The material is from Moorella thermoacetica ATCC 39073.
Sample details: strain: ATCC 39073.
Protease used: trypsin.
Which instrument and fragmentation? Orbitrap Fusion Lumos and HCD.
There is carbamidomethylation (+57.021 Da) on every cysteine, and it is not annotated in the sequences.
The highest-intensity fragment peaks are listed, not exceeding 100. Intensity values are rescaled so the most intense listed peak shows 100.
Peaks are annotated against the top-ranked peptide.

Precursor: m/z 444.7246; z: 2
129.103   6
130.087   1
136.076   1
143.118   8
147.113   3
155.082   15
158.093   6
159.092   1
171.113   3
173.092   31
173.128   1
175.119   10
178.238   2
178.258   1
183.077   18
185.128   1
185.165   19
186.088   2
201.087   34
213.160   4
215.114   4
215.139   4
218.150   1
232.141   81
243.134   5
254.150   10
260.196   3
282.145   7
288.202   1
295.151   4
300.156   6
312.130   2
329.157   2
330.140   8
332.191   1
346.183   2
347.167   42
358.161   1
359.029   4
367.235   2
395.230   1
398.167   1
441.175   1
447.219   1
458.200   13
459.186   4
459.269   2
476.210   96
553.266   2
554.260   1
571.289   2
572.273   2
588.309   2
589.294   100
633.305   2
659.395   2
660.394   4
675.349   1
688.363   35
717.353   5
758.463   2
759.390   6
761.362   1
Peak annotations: {"175.119": "y1", "232.141": "y2", "347.167": "y3", "476.210": "y4", "589.294": "y5", "295.151": "y5++", "688.363": "y6", "201.087": "b2", "300.156": "b3", "158.093": "y1-NH3", "215.114": "y2-NH3", "329.157": "y3-H2O", "330.140": "y3-NH3", "458.200": "y4-H2O", "459.186": "y4-NH3", "571.289": "y5-H2O", "572.273": "y5-NH3", "183.077": "b2-H2O", "282.145": "b3-H2O", "395.230": "b4-H2O", "173.092": "a2", "143.118": "int. AV-CO", "171.113": "int. AV", "185.165": "int. VI-CO", "213.160": "int. VI", "215.139": "int. IE-CO", "243.134": "int. IE", "358.161": "int. IEN(+0.98)"}
Proposed peptide: EAVIEN(+0.98)GR (prob. 0.99)
Modified residues: deamidation on N6
Elemental formula: C36H61N11O15
Precursor mass error: -0.2 ppm
Matched intensity: 85%
Bonds covered: 6 of 7
Measured neutral mass: 887.435 Da
Residues whose order the peaks leave open: E1-A2